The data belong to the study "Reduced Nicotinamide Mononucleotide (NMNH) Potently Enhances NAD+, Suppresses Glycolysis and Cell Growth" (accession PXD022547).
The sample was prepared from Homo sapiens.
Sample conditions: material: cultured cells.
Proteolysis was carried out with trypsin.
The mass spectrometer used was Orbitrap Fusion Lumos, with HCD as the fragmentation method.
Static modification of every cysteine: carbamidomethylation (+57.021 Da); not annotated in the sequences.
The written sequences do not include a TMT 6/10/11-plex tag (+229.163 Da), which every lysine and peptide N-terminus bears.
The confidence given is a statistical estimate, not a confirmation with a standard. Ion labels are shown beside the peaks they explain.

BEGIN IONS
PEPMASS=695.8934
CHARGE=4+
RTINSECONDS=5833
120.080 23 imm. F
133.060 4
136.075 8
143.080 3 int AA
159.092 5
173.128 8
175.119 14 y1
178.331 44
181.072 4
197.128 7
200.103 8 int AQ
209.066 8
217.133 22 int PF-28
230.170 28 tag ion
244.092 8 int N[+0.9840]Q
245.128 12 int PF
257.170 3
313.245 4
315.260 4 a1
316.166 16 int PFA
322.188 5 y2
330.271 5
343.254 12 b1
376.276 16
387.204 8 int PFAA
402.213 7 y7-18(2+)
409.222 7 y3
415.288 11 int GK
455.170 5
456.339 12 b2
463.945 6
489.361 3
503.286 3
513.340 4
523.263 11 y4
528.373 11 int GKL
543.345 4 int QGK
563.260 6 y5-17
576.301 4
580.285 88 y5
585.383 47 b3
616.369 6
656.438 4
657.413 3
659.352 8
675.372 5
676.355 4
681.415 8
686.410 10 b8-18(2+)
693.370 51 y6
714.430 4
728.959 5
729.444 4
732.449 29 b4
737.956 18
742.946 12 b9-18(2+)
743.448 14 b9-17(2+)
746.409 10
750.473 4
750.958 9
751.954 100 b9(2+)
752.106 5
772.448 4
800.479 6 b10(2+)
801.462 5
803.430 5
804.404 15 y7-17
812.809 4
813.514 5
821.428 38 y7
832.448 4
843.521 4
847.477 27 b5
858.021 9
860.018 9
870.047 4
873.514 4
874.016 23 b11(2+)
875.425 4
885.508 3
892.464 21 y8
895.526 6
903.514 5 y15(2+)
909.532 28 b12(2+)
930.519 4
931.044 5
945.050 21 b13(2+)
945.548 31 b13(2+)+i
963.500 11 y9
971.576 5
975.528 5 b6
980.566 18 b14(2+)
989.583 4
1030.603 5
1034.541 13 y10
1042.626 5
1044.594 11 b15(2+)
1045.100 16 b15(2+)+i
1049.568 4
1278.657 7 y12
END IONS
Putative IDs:
1. LLEFN[+0.9840]QGKLPFAAAQIGNSFR | 98%
PTMs: deamidation on N5 | Elemental formula: C123[13C]8H204N30[15N]2O34 | Precursor mass error: +0.7 ppm | Matched intensity: 72% | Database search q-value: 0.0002 | Taxon: Homo sapiens | Observed mass: 2779.544 Da | Residues the ladder does not order: G7-L9